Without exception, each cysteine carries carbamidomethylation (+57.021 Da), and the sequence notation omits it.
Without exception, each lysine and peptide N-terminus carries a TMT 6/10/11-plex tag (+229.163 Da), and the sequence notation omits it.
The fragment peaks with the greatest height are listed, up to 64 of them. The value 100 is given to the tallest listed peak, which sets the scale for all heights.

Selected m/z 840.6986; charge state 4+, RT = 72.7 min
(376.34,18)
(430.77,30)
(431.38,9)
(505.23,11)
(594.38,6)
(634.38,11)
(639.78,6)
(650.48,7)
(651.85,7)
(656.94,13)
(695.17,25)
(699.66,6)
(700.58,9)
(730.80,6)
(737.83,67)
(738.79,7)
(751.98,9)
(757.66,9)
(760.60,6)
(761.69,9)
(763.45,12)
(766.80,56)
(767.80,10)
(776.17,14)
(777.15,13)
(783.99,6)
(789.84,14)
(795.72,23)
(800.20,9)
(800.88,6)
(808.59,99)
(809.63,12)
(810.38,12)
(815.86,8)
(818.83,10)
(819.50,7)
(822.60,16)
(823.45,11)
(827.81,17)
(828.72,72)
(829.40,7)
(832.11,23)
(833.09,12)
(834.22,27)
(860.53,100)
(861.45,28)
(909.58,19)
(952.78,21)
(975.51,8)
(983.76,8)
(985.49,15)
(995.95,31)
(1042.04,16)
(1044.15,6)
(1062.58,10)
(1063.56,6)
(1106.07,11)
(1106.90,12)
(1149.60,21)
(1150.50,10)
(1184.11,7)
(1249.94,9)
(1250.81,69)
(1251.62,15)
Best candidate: EKPKEVAENQQNQSSDPEEEK
Conf.: near certain
Not ruled out: none
Elemental formula: C131[13C]16H239N33[15N]4O51 | Precursor mass error: -0.3 ppm | Matched intensity: 49% | Bonds covered: 13 of 20 | Taxon: Homo sapiens | Neutral mass: 3358.765 Da | Order taken from the database: E1-E5, V6-E8, N9-Q10
Interpreted peaks:
376.34  y(1)
430.77  y(5) 2+
505.23  y(2)
634.38  y(3)
650.48  b(5) 2+
737.83  b(13) 3+
760.60  y(11) 2+
763.45  y(4)
766.80  b(14) 3+
800.20  b(8) 2+
860.53  y(5)
861.45  y(5) isotope
952.78  b(19) 3+
975.51  y(6)
985.49  b(11) 2+
995.95  b(20) 3+
1042.04  b(12) 2+
1062.58  y(7)
1063.56  y(7) isotope
1106.07  b(13) 2+
1149.60  y(8)
1150.50  y(8) isotope
1184.11  b(15)-H2O 2+
1250.81  b(16) 2+

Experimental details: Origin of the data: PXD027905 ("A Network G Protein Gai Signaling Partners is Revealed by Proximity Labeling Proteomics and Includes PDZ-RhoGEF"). Species sampled: Homo sapiens. The protease used was trypsin. These are CID spectra acquired on Orbitrap Fusion. Expect fragment mass errors of up to 0.5 m/z.